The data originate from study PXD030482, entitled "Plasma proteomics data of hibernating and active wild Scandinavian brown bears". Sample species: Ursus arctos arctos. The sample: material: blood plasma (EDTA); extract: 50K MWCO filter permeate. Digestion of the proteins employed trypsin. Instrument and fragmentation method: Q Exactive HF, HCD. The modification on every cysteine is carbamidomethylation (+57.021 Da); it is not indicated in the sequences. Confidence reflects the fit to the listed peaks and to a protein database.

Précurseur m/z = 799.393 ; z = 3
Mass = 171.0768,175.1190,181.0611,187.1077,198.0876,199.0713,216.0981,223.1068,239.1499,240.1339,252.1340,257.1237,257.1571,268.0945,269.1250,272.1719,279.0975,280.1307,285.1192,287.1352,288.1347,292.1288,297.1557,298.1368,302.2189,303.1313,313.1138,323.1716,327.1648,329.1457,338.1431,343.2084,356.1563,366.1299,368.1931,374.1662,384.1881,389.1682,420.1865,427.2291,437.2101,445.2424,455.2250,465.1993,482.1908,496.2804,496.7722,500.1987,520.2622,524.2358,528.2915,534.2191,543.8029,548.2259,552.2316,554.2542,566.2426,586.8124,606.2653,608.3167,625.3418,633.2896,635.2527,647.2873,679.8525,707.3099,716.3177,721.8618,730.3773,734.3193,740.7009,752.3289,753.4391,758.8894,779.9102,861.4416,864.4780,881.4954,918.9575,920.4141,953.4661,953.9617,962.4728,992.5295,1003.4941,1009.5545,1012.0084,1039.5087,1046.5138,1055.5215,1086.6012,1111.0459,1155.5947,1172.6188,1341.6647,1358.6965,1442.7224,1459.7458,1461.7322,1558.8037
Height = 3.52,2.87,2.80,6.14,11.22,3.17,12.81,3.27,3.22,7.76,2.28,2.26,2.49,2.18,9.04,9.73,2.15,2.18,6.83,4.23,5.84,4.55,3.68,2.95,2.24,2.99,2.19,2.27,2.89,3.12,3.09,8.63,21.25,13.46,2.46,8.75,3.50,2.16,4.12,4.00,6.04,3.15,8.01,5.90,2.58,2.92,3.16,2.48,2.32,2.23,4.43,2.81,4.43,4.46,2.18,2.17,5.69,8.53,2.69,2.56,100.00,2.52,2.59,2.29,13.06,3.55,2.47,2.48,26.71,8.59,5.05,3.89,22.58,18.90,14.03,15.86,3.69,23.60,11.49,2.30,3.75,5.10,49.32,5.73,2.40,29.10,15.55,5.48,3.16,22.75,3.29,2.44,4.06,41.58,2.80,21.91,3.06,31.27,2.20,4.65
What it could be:
1) ASQSVSSYLN[Deamidated]WYQQKPGQAPR, 0.90
Modified residues: deamidation on N10 | Chemical formula: C106H158N30O34 | Monoisotopic mass: 2395.1557 Da | Matched intensity: 64% | Bond coverage: 14 of 20 | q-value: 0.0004 | Stretches of unproven order: A1-Q3, S7-N10, G17-Q18
Marked peaks: y(1) at 175.1190; int. SV at 187.1077; int. SQ-18 at 198.0876; int. SQ at 216.0981; int. QQ at 257.1237; b(3)-18 at 269.1250; y(2) at 272.1719; int. SQS-18 at 285.1192; b(3) at 287.1352; int. YQ at 292.1288; int. QAP at 297.1557; int. SQS at 303.1313; y(3) at 343.2084; b(4)-18 at 356.1563; b(4) at 374.1662; int. YQQ at 420.1865; b(5)-18 at 455.2250; y(9)-17^2 at 496.7722; y(5) at 528.2915; y(10)^2 at 586.8124; int. WYQQ at 606.2653; y(6)-17 at 608.3167; y(6) at 625.3418; y(11)^2 at 679.8525; y(7) at 753.4391; y(8) at 881.4954; y(15)^2 at 918.9575; y(16)-18^2 at 953.4661; y(16)-17^2 at 953.9617; y(16)^2 at 962.4728; y(9)-17 at 992.5295; y(17)-17^2 at 1003.4941; y(9) at 1009.5545; y(17)^2 at 1012.0084; y(18)-18^2 at 1046.5138; y(18)^2 at 1055.5215; y(19)-17^2 at 1111.0459; y(10)-17 at 1155.5947; y(10) at 1172.6188; y(11)-17 at 1341.6647; y(11) at 1358.6965